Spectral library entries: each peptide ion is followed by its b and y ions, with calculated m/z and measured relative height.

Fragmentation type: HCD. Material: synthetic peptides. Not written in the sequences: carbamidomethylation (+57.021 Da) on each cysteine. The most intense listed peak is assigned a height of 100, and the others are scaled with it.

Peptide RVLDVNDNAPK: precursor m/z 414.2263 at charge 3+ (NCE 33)
484.288, 100.0 (b(4))
244.166, 37.0 (y(2))
369.261, 15.0 (b(3))
256.177, 14.0 (b(2))
658.315, 9.0 (y(6))
544.273, 8.0 (y(5))
583.356, 8.0 (b(5))
147.113, 7.0 (y(1))
315.203, 7.0 (y(3))
429.246, 7.0 (y(4))
697.399, 2.0 (b(6))
812.426, 1.0 (b(7))

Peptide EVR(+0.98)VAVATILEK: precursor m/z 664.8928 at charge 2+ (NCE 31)
844.514, 100.0 (y(8))
943.582, 53.0 (y(9))
674.408, 48.0 (y(6))
773.477, 44.0 (y(7))
603.371, 15.0 (y(5))
389.239, 14.0 (y(3))
386.203, 13.0 (b(3))
229.118, 12.0 (b(2))
502.324, 7.0 (y(4))
276.155, 6.0 (y(2))
1100.667, 5.0 (y(10))
147.113, 4.0 (y(1))
485.272, 2.0 (b(4))
328.192, 1.0 (b(6)^2+)
472.295, 1.0 (y(9)^2+)
550.837, 1.0 (y(10)^2+)
556.309, 1.0 (b(5))

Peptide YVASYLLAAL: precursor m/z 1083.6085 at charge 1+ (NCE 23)
881.477, 100.0 (b(8))
952.514, 88.0 (b(9))
810.440, 59.0 (b(7))
697.356, 49.0 (b(6))
500.344, 9.0 (y(5))
584.271, 9.0 (b(5))
663.408, 5.0 (y(6))

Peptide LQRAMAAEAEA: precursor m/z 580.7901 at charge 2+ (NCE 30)
871.445, 100.0 (b(8))
942.483, 77.6 (b(9))
436.226, 44.7 (b(8)^2+)
742.403, 41.2 (b(7))
671.366, 23.5 (b(6))
471.745, 18.8 (b(9)^2+)
219.098, 12.9 (y(2))
600.329, 12.9 (b(5))
290.135, 9.4 (y(3))
371.705, 9.4 (b(7)^2+)
242.150, 4.7 (b(2))
1071.525, 4.7 (b(10))
336.187, 3.5 (b(6)^2+)
469.288, 3.5 (b(4))
919.430, 3.5 (y(9))
419.177, 2.4 (y(4))
536.266, 2.4 (b(10)^2+)

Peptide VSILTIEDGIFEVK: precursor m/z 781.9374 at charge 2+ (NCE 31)
1150.599, 100.0 (y(10))
936.467, 65.3 (y(8))
1049.551, 52.8 (y(9))
300.192, 44.4 (b(3))
1263.683, 43.1 (y(11))
522.292, 33.3 (y(4))
692.398, 30.6 (y(6))
187.108, 29.2 (b(2))
807.425, 27.8 (y(7))
246.181, 19.4 (y(2))
413.276, 15.3 (b(4))
147.113, 13.9 (y(1))
375.224, 12.5 (y(3))
514.324, 8.3 (b(5))
1376.767, 5.6 (y(12))
1463.799, 4.2 (y(13))
635.376, 2.8 (y(5))
525.279, 1.4 (y(9)^2+)
575.803, 1.4 (y(10)^2+)
627.408, 1.4 (b(6))
632.345, 1.4 (y(11)^2+)

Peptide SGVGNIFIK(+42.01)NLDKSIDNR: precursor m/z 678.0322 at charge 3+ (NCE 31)
752.910, 100.0 (y(12)^2+)
894.984, 79.0 (y(15)^2+)
289.162, 42.0 (y(2))
622.833, 30.0 (y(10)^2+)
809.452, 29.0 (y(13)^2+)
679.375, 28.0 (y(11)^2+)
1074.554, 20.0 (y(9))
866.473, 19.0 (y(14)^2+)
604.305, 16.0 (y(5))
732.400, 16.0 (y(6))
1244.659, 16.0 (y(10))
847.427, 12.0 (y(7))
960.511, 10.0 (y(8))
244.129, 9.0 (b(3))
415.194, 7.0 (b(5))
528.278, 7.0 (b(6))
145.061, 5.0 (b(2))
404.189, 5.0 (y(3))
537.781, 5.0 (y(9)^2+)
1357.743, 5.0 (y(11))
517.273, 4.0 (y(4))
944.518, 4.0 (y(16)^2+)
1504.812, 4.0 (y(12))
301.151, 2.0 (b(4))
175.119, 1.0 (y(1))

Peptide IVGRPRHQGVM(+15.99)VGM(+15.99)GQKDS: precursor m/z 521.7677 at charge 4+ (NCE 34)
624.343, 100.0 (b(11)^2+)
416.565, 99.0 (b(11)^3+)
550.825, 79.0 (b(10)^2+)
702.388, 37.0 (b(13)^2+)
534.252, 34.0 (y(5))
367.553, 25.0 (b(10)^3+)
501.291, 23.0 (b(9)^2+)
681.287, 22.0 (y(6))
349.172, 20.0 (y(3))
738.309, 15.0 (y(7))
468.594, 8.0 (b(13)^3+)
673.877, 8.0 (b(12)^2+)
106.050, 7.0 (y(1))
334.530, 7.0 (b(9)^3+)
221.077, 5.0 (y(2))
341.147, 4.0 (y(6)^2+)
449.587, 4.0 (b(12)^3+)
837.377, 4.0 (y(8))
369.658, 3.0 (y(7)^2+)
477.230, 3.0 (y(4))
213.160, 2.0 (b(2))
408.751, 2.0 (b(7)^2+)
419.192, 2.0 (y(8)^2+)
472.780, 2.0 (b(8)^2+)
775.906, 2.0 (b(14)^2+)
426.282, 1.0 (b(4))
517.606, 1.0 (b(14)^3+)
679.436, 1.0 (b(6))
868.446, 1.0 (b(16)^2+)

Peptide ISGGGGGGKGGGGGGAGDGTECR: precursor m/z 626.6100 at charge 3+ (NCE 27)
839.353, 100.0 (y(21)^2+)
882.869, 84.0 (y(22)^2+)
201.123, 21.0 (b(2))
794.310, 17.0 (y(7))
810.843, 16.0 (y(20)^2+)
782.332, 15.0 (y(19)^2+)
622.261, 14.0 (y(5))
753.821, 9.0 (y(18)^2+)
725.310, 5.0 (y(17)^2+)
737.288, 5.0 (y(6))
335.150, 3.0 (y(2))
464.192, 3.0 (y(3))
542.760, 3.0 (b(16)^2+)
628.784, 3.0 (b(18)^2+)
865.347, 3.0 (y(8))
315.166, 2.0 (b(4))
397.659, 2.0 (y(7)^2+)
433.177, 2.0 (y(8)^2+)
507.242, 2.0 (b(15)^2+)
543.252, 2.0 (b(8))
565.240, 2.0 (y(4))
696.800, 2.0 (y(16)^2+)
1207.476, 2.0 (y(14))
571.271, 1.0 (b(17)^2+)
922.368, 1.0 (y(9))
1084.513, 1.0 (b(16))

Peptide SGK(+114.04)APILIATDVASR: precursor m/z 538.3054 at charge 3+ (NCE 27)
781.457, 100.0 (b(7))
719.368, 82.0 (y(7))
648.331, 77.0 (y(6))
668.373, 38.0 (b(6))
547.283, 34.0 (y(5))
832.452, 31.0 (y(8))
432.257, 23.0 (y(4))
391.232, 19.0 (b(7)^2+)
447.774, 17.0 (b(8)^2+)
333.188, 14.0 (y(3))
458.236, 14.0 (b(4))
894.541, 14.0 (b(8))
387.199, 7.0 (b(3))
945.536, 6.0 (y(9))
483.293, 5.0 (b(9)^2+)
763.438, 5.0 (y(14)^2+)
262.151, 4.0 (y(2))
334.690, 4.0 (b(6)^2+)
965.578, 4.0 (b(9))
324.669, 3.0 (y(6)^2+)
416.730, 3.0 (y(8)^2+)
555.289, 3.0 (b(5))
175.119, 2.0 (y(1))
360.188, 2.0 (y(7)^2+)
473.272, 2.0 (y(9)^2+)

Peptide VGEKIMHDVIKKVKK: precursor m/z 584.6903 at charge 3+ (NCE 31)
455.726, 100.0 (b(8)^2+)
147.113, 65.0 (y(1))
826.998, 65.0 (y(14)^2+)
669.918, 42.0 (y(11)^2+)
505.260, 41.0 (b(9)^2+)
743.550, 31.0 (y(6))
613.376, 29.0 (y(10)^2+)
739.432, 29.0 (b(13)^2+)
630.466, 28.0 (y(5))
157.097, 27.0 (b(2))
275.208, 23.0 (y(2))
689.897, 23.0 (b(12)^2+)
733.966, 23.0 (y(12)^2+)
527.319, 22.0 (b(5))
421.813, 20.0 (y(7)^2+)
803.479, 20.0 (b(14)^2+)
502.371, 18.0 (y(4))
798.487, 16.0 (y(13)^2+)
910.445, 16.0 (b(8))
658.359, 15.0 (b(6))
374.276, 14.0 (y(3))
957.646, 14.0 (y(8))
479.326, 13.0 (y(8)^2+)
842.619, 13.0 (y(7))
286.140, 11.0 (b(3))
398.213, 11.0 (b(7)^2+)
1122.598, 11.0 (b(10))
795.418, 10.0 (b(7))
414.235, 9.0 (b(4))
561.802, 8.0 (b(10)^2+)
1009.514, 7.0 (b(9))
625.850, 6.0 (b(11)^2+)
1094.704, 6.0 (y(9))
1225.745, 4.0 (y(10))
1378.787, 4.0 (b(12))
372.279, 3.0 (y(6)^2+)
1250.693, 3.0 (b(11))
1338.829, 3.0 (y(11))

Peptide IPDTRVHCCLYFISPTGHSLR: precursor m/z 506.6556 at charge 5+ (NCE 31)
384.212, 100.0 (y(7)^2+)
427.728, 87.0 (y(8)^2+)
570.258, 78.0 (b(9)^2+)
626.800, 54.0 (b(10)^2+)
767.416, 52.0 (y(7))
854.448, 45.0 (y(8))
569.315, 44.0 (y(5))
670.363, 40.0 (y(6))
708.332, 39.0 (b(11)^2+)
335.685, 15.0 (y(6)^2+)
557.804, 15.0 (y(10)^2+)
512.294, 13.0 (y(4))
781.866, 13.0 (b(12)^2+)
375.235, 12.0 (y(3))
484.270, 10.0 (y(9)^2+)
175.119, 9.0 (y(1))
256.651, 9.0 (y(4)^2+)
211.144, 7.0 (b(2))
380.508, 7.0 (b(9)^3+)
490.243, 7.0 (b(8)^2+)
967.532, 7.0 (y(9))
256.477, 6.0 (y(7)^3+)
819.447, 6.0 (b(7))
285.161, 5.0 (y(5)^2+)
639.336, 5.0 (y(11)^2+)
288.203, 4.0 (y(2))
326.171, 4.0 (b(3))
410.227, 3.0 (b(7)^2+)
583.320, 2.0 (b(5))
682.388, 2.0 (b(6))
1114.600, 2.0 (y(10))
1139.508, 2.0 (b(9))
285.487, 1.0 (y(8)^3+)
838.408, 1.0 (b(13)^2+)
979.478, 1.0 (b(8))

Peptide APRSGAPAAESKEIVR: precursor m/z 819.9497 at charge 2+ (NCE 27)
735.905, 100.0 (y(14)^2+)
175.119, 76.2 (y(1))
731.441, 57.1 (y(6))
387.271, 52.4 (y(3))
908.458, 47.6 (b(10))
1099.611, 42.8 (y(10))
1314.701, 38.1 (y(13))
732.894, 33.3 (b(15)^2+)
325.198, 28.6 (b(3))
626.818, 28.6 (b(13)^2+)
683.360, 23.8 (b(14)^2+)
1252.628, 23.8 (b(13))
540.289, 14.3 (b(6))
784.431, 14.3 (y(15)^2+)
274.187, 9.5 (y(2))
412.230, 9.5 (b(4))
995.490, 9.5 (b(11))

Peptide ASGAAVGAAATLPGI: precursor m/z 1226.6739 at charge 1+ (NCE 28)
656.336, 100.0 (b(9))
585.299, 71.0 (b(8))
727.373, 59.2 (b(10))
286.176, 47.4 (y(3))
457.241, 46.0 (b(6))
828.421, 42.1 (b(11))
941.505, 34.2 (b(12))
514.262, 26.3 (b(7))
358.172, 19.7 (b(5))
399.260, 11.8 (y(4))
287.135, 7.9 (b(4))
642.382, 5.3 (y(7))
770.441, 2.6 (y(9))
216.098, 1.3 (b(3))
869.509, 1.3 (y(10))
1038.558, 1.3 (b(13))